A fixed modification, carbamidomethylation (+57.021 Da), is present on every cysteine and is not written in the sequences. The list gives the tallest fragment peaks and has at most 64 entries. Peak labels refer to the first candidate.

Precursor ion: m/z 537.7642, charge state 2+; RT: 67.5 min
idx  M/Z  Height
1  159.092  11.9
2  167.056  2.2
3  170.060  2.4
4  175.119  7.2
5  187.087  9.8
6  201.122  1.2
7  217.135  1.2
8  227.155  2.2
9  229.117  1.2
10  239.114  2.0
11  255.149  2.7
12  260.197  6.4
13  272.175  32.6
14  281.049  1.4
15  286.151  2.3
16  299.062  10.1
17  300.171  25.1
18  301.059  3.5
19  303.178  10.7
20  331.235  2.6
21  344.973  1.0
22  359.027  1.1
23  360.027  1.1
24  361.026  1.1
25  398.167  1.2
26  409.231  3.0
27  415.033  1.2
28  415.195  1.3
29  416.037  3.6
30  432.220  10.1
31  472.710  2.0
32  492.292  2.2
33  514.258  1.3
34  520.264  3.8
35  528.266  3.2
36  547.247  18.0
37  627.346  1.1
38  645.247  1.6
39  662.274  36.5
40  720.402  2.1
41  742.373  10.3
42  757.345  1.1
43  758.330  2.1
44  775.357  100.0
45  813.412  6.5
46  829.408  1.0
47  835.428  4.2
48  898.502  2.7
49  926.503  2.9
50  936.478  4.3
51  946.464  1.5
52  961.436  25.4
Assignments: 175.119: y1; 303.178: y2; 432.220: y3; 547.247: y4; 662.274: y5; 775.357: y6; 961.436: y7; 300.171: b2; 286.151: y2-NH3; 415.195: y3-NH3; 645.247: y5-NH3; 757.345: y6-H2O; 758.330: y6-NH3; 472.710: y7-NH3++; 272.175: a2; 201.122: internal-ID-CO; 229.117: internal-ID; 159.092: imm(W)
Best match: IWIDDEQR, almost certain, 99%
PTMs: none
Precursor error: -0.3 ppm
Bonds covered: 7 of 7
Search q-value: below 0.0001
Protein: NADH-quinone oxidoreductase subunit I 2 (nuoI2, O67386)
Protein positions: 184-191
Species: Aquifex aeolicus
Neutral mass: 1073.514 Da
Stretches of unproven order: none

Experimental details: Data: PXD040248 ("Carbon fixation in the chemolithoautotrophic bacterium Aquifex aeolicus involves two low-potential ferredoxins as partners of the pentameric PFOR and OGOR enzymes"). Taxonomy: Aquifex aeolicus. Conditions of this sample: strain: VF5; material: cells; medium: SME mineral medium with thiosulfate under H2/CO2; time: late exponential phase; extract: total protein extract (5% SDS), S-Trap digestion. Proteolysis was carried out with trypsin. Data were collected with HCD fragmentation on Q Exactive.